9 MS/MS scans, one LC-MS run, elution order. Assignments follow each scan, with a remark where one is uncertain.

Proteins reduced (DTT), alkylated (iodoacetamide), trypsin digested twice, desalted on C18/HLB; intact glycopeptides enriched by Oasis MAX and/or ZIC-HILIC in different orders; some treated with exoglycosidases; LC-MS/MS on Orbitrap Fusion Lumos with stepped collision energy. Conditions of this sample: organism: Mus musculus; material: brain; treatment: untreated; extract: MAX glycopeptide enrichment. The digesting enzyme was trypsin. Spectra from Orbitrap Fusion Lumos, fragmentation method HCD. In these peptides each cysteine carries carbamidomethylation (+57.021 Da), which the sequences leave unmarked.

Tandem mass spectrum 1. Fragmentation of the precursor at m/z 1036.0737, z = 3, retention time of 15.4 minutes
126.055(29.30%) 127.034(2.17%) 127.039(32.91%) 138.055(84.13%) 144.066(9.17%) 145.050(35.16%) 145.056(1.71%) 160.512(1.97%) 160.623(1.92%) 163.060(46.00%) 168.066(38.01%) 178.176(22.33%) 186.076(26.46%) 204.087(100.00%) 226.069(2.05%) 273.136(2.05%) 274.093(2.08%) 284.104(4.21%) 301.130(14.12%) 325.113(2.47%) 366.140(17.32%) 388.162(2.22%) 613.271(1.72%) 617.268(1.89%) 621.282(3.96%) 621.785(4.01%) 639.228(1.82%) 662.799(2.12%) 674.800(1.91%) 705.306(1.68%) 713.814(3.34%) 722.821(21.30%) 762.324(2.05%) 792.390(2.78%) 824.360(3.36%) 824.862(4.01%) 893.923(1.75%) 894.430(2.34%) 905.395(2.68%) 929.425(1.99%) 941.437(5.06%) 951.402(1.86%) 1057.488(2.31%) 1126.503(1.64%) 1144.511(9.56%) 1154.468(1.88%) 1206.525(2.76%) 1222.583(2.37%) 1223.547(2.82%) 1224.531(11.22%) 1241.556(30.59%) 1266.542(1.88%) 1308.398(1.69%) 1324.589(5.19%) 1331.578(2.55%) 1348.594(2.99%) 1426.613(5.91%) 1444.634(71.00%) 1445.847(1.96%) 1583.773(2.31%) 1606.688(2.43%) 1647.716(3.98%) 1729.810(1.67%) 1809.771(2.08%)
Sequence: YHSQTYGN(+1864.63)GSK
Chance of being right: 90%
Modifications: an N-glycan of composition HexNAc2Hex9 on N8 | Monoisotopic mass: 3105.1814 Da | Explained intensity: 63% | Measured neutral mass: 3105.199 Da
Explained peaks: 204.087 HexNAc oxonium, 138.055 HexNAc fragment oxonium, 1444.634 Y1, 168.066 HexNAc-2H2O oxonium, 1241.556 Y0, 186.076 HexNAc-H2O oxonium, 722.821 Y1++, 366.140 HexHexNAc oxonium, 301.130 b_2, 144.066 HexNAc fragment oxonium, 941.437 y_9, 621.785 Y0++ M+1, 824.862 Y2++ M+1, 1647.716 Y2, 621.282 Y0++, 824.360 Y2++, 905.395 Y3++, 388.162 b_3, 1809.771 Y3, 273.136 a_2, 762.324 b_6-H2O, 617.268 b_5, 951.402 b_8

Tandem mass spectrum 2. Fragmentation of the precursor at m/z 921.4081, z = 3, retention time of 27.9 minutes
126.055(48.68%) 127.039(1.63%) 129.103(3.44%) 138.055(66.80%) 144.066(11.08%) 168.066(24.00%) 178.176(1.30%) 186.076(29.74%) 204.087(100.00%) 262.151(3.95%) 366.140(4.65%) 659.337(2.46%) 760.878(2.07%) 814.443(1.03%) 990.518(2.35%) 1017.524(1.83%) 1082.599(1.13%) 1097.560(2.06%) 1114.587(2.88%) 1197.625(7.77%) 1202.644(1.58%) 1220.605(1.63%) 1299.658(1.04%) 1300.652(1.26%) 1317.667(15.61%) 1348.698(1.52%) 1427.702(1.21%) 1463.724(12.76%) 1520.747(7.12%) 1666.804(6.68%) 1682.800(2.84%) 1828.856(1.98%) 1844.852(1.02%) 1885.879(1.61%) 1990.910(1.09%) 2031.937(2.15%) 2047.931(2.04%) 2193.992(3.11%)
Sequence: DGKPLLN(+1647.61)DSR
Chance of being right: 90%
Modifications: an N-glycan of composition HexNAc5Hex3Fuc1 on N7 | Monoisotopic mass: 2761.1911 Da | Explained intensity: 77% | Measured neutral mass: 2761.202 Da
Explained peaks: 204.087 HexNAc oxonium, 138.055 HexNAc fragment oxonium, 186.076 HexNAc-H2O oxonium, 168.066 HexNAc-2H2O oxonium, 1317.667 Y1, 1463.724 Y1+Fuc, 144.066 HexNAc fragment oxonium, 1520.747 Y2, 1666.804 Y2+Fuc, 366.140 HexHexNAc oxonium, 262.151 y_2, 1114.587 Y0, 1682.800 Y3, 659.337 Y1++, 760.878 Y2++, 814.443 y_7, 1844.852 Y4

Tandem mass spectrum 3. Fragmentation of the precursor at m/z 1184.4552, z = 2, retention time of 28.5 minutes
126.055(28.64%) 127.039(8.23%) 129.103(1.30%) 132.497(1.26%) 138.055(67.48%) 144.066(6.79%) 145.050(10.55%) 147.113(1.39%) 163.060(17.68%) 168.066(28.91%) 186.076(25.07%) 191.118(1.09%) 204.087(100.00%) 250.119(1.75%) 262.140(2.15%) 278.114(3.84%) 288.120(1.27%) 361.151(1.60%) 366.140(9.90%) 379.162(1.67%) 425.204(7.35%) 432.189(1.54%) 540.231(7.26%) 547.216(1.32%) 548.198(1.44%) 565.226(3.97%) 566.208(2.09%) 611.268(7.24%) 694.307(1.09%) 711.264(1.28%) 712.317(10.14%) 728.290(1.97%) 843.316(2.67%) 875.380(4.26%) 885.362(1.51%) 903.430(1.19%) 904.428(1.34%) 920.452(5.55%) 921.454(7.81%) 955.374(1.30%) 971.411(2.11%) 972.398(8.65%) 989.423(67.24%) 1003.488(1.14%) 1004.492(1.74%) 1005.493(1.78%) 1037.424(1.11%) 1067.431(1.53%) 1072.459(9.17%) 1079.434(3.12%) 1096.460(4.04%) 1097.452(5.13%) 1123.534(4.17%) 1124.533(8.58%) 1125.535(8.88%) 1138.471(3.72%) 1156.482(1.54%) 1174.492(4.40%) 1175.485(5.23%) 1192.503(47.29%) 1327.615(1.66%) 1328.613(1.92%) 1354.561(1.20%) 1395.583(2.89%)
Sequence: N(+1378.48)YTADYDK
Chance of being right: 90%
Modifications: an N-glycan of composition HexNAc2Hex6 on N1 | Monoisotopic mass: 2366.8895 Da | Explained intensity: 71% | Measured neutral mass: 2366.896 Da
Explained peaks: 204.087 HexNAc oxonium, 138.055 HexNAc fragment oxonium, 989.423 Y0, 1192.503 Y1, 168.066 HexNAc-2H2O oxonium, 186.076 HexNAc-H2O oxonium, 712.317 y_6, 366.140 HexHexNAc oxonium, 425.204 y_3, 540.231 y_4, 611.268 y_5, 144.066 HexNAc fragment oxonium, 875.380 y_7, 565.226 b_5, 278.114 b_2, 1395.583 Y2, 843.316 b_7, 262.140 y_2, 728.290 b_6, 250.119 a_2, 379.162 b_3, 361.151 b_3-H2O, 432.189 b_4-H2O, 548.198 b_5-NH3, 147.113 y_1, 547.216 b_5-H2O, 129.103 y_1-H2O, 711.264 b_6-NH3, 288.120 internal TAD, 694.307 y_6-H2O

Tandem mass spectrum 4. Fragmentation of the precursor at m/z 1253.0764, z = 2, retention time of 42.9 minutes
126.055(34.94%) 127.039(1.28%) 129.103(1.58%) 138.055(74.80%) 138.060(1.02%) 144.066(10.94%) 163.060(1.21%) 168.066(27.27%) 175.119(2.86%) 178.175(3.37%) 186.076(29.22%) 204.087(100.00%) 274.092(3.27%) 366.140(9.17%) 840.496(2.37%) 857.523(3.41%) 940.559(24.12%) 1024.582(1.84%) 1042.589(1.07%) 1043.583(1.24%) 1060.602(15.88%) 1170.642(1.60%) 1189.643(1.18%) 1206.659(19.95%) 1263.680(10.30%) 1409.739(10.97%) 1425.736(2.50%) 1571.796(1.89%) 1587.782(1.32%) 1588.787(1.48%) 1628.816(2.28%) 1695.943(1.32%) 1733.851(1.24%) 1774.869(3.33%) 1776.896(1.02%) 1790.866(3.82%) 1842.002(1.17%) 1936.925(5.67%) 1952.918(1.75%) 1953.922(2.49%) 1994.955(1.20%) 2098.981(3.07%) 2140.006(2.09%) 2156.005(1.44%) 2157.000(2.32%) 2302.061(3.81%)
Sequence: no peptide assigned
Measured neutral mass: 2504.138 Da

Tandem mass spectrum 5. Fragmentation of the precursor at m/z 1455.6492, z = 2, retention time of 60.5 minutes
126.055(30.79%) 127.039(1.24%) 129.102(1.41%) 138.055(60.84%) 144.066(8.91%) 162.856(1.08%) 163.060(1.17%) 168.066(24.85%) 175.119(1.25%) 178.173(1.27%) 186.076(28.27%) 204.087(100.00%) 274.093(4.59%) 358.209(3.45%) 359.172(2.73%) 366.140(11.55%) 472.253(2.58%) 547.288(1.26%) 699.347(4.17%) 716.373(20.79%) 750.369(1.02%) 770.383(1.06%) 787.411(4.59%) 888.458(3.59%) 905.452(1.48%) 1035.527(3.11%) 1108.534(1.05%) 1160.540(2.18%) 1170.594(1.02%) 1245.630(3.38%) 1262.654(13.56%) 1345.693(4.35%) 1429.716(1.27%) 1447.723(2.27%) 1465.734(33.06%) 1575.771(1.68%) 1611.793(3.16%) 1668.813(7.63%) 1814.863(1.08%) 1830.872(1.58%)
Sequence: INFTAPFNPNK plus an N-glycan near 1648 Da; its composition is open
Chance of being right: 90%
Measured neutral mass: 2909.284 Da
Explained peaks: 204.087 HexNAc oxonium, 138.055 HexNAc fragment oxonium, 1465.734 Y1, 186.076 HexNAc-H2O oxonium, 168.066 HexNAc-2H2O oxonium, 716.373 y_6, 1262.654 Y0, 366.140 HexHexNAc oxonium, 144.066 HexNAc fragment oxonium, 1668.813 Y2, 787.411 y_7, 699.347 y_6-NH3, 888.458 y_8, 358.209 y_3, 1611.793 Y1+Fuc, 1035.527 y_9, 359.172 internal PFN, 472.253 y_4, 1830.872 Y3, 905.452 b_8, 129.102 y_1-H2O, 547.288 b_5, 1814.863 Y2+Fuc, 770.383 y_7-NH3

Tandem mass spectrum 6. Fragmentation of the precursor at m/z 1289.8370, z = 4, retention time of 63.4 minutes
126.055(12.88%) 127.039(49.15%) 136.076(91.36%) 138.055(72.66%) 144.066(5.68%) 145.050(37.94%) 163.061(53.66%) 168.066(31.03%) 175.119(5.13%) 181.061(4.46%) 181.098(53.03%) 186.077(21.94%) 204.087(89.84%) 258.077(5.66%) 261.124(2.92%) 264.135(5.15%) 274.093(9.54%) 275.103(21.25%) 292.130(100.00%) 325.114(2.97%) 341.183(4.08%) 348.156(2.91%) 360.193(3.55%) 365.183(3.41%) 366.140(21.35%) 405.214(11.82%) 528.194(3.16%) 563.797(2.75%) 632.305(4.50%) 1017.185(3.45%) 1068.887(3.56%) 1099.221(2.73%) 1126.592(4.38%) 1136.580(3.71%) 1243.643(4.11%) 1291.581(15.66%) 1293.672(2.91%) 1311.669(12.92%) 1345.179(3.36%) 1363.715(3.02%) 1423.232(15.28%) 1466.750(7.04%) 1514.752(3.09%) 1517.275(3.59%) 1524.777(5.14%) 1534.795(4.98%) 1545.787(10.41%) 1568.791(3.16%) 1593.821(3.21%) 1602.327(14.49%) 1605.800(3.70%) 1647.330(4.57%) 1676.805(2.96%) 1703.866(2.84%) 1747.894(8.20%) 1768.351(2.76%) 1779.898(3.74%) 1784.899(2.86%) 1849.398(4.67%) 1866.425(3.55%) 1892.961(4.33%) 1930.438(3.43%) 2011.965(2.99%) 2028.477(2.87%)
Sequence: no confident match
Measured neutral mass: 5155.319 Da

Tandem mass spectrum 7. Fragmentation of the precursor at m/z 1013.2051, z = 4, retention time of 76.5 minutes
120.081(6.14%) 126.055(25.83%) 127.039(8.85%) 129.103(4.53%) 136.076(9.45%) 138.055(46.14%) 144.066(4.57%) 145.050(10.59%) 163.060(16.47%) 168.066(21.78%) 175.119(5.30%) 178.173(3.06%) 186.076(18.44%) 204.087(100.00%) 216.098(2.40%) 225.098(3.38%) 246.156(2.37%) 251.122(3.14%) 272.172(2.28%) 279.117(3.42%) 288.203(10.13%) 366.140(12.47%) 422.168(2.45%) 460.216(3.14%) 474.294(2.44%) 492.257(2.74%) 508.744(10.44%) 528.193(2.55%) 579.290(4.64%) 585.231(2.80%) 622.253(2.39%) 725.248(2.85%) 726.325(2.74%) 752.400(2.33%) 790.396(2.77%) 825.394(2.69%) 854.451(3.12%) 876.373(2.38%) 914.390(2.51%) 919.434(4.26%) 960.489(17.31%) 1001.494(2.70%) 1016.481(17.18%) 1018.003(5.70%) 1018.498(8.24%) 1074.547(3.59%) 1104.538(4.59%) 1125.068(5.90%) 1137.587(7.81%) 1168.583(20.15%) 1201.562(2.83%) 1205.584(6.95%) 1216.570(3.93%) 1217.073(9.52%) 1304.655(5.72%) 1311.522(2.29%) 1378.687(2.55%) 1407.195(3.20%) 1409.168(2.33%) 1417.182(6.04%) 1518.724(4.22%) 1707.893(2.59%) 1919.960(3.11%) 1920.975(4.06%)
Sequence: YSGN(+1216.42)YTIDPDGSGPLKPFVVYCDIR
Chance of being right: 90%
Modifications: an N-glycan of composition HexNAc2Hex5 on N4 | Monoisotopic mass: 4048.7657 Da | Explained intensity: 63% | Measured neutral mass: 4048.791 Da
Explained peaks: 204.087 HexNAc oxonium, 138.055 HexNAc fragment oxonium, 168.066 HexNAc-2H2O oxonium, 1168.583 y_9, 186.076 HexNAc-H2O oxonium, 960.489 y_17++, 366.140 HexHexNAc oxonium, 288.203 y_2, 136.076 imm Y, 1018.498 y_18++ M+1, 120.081 imm F, 1417.182 Y0++, 1125.068 y_20++, 1018.003 y_18++, 175.119 y_1, 144.066 HexNAc fragment oxonium, 1518.724 Y1++, 1920.975 y_17 M+1, 1074.547 y_19++, 854.451 y_15++, 1919.960 y_17, 585.231 b_5, 726.325 y_5, 825.394 y_6, 1707.893 y_15, 528.193 Hex2HexNAc oxonium, 914.390 b_8, 422.168 b_4

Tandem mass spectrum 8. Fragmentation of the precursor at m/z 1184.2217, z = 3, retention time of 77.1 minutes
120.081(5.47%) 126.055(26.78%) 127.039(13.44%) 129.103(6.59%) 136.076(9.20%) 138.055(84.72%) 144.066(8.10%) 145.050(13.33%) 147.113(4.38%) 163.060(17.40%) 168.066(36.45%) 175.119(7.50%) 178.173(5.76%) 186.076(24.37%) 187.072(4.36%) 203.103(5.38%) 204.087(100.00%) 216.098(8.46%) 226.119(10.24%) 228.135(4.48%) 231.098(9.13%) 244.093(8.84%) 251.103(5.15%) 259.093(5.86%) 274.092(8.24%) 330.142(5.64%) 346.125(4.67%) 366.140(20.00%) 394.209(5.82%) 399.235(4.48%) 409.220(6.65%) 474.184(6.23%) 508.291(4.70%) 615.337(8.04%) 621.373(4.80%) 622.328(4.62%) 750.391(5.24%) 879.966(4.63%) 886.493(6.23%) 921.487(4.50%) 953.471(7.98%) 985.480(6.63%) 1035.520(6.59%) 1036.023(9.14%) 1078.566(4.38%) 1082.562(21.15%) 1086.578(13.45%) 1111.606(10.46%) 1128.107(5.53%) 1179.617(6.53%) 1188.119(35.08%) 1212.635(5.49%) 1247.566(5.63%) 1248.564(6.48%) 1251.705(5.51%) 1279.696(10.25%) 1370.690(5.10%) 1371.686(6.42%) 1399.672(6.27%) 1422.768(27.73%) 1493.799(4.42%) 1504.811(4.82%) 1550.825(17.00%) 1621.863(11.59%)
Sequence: LNVSHAGAPLGEEYILVFSR plus an N-glycan near 1379 Da; its composition is open
Chance of being right: 90%
Measured neutral mass: 3549.643 Da
Explained peaks: 204.087 HexNAc oxonium, 138.055 HexNAc fragment oxonium, 168.066 HexNAc-2H2O oxonium, 1188.119 Y1++, 1422.768 y_12, 186.076 HexNAc-H2O oxonium, 366.140 HexHexNAc oxonium, 1550.825 y_14, 1086.578 Y0++, 1621.863 y_15, 226.119 internal GAP, 136.076 imm Y, 231.098 internal EE-CO, 144.066 HexNAc fragment oxonium, 175.119 y_1, 409.220 y_3, 259.093 internal EE, 1212.635 y_10, 120.081 imm F, 750.391 b_8, 1370.690 Y3++, 621.373 y_5, 508.291 y_4, 879.966 y_16++, 622.328 b_6, 228.135 b_2, 1493.799 y_13, 187.072 internal GE

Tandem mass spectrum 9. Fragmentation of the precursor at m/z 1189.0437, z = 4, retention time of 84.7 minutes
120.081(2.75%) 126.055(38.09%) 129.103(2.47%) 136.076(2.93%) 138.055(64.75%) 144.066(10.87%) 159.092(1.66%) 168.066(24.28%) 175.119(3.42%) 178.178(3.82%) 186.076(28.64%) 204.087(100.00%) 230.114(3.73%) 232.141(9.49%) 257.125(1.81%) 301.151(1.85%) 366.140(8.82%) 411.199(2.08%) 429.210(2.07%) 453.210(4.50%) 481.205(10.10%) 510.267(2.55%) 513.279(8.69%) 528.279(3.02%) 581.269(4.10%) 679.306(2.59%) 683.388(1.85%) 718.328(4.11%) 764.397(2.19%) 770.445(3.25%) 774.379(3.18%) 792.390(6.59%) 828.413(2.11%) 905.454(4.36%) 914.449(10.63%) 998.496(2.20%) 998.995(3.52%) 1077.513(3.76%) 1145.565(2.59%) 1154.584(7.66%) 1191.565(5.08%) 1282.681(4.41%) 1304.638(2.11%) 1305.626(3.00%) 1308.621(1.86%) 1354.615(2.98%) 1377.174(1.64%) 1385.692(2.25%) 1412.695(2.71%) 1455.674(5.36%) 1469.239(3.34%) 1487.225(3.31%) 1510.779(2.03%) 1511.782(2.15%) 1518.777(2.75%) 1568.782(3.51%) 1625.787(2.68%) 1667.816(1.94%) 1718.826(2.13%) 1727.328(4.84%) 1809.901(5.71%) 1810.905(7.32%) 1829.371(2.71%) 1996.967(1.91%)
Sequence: DDLHPTLPAGQYFLNITYNYPVHSFDGR plus an N-glycan near 1502 Da; its composition is open, taking the precursor as the M+1 isotope peak
Chance of being right: 90%
Measured neutral mass: 4752.146 Da
Explained peaks: 204.087 HexNAc oxonium, 138.055 HexNAc fragment oxonium, 186.076 HexNAc-H2O oxonium, 168.066 HexNAc-2H2O oxonium, 144.066 HexNAc fragment oxonium, 914.449 y_8, 481.205 b_4, 232.141 y_2, 366.140 HexHexNAc oxonium, 792.390 b_7, 1191.565 y_10, 1727.328 Y1++, 453.210 a_4, 718.328 y_6, 581.269 y_5, 1077.513 y_9, 1568.782 b_14, 175.119 y_1, 774.379 b_7-H2O, 1354.615 y_11, 136.076 imm Y, 120.081 imm F, 1625.787 Y0++, 1145.565 b_11, 679.306 b_6, 1385.692 y_24++, 764.397 a_7, 1308.621 b_12, 257.125 internal AGQ, 1377.174 y_24-NH3++